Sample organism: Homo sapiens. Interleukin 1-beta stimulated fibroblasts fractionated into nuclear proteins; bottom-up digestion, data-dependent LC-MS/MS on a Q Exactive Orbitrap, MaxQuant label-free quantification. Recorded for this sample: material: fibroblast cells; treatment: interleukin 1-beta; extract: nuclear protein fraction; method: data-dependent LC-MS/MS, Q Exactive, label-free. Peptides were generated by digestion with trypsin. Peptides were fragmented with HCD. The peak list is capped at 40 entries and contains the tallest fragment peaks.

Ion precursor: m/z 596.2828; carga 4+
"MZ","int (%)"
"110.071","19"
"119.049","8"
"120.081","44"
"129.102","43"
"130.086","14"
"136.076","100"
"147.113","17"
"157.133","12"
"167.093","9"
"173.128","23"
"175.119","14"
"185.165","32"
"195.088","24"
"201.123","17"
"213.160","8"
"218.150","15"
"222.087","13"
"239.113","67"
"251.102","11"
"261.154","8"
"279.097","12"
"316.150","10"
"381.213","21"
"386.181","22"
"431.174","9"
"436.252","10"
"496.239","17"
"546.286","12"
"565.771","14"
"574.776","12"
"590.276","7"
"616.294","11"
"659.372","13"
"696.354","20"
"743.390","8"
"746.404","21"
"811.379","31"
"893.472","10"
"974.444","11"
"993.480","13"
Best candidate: THFGGGKTTGFGM[Oxidation]IYDSLDYAK (90%)
Modified residues: oxidation on M13
Chemical formula: C107H156N26O34S
Calculated monoisotopic mass: 2381.0998 Da
Mass error: +1.0 ppm
Share of listed intensity explained: 67%
Bond coverage: 10 of 21
Protein: Small ribosomal subunit protein eS24 (RPS24, P62847)
Residues: 62-83
Residues the ladder does not order: T1-H2, G4-G12, M13-I14, S17-L18
Annotation:
- immonium Y, 136.076
- b2, 239.113
- immonium F, 120.081
- y1-18, 129.102
- y7, 811.379
- b3, 386.181
- y3, 381.213
- y6, 696.354
- immonium H, 110.071
- y2-17, 201.123
- y4, 496.239
- y1, 147.113
- y2, 218.150
- b12-18(2+), 565.771
- y1-17, 130.086
- internal YD, 279.097
- b12(2+), 574.776
- y8, 974.444
- internal YD-28, 251.102
- internal DSL, 316.150
- internal DSLD, 431.174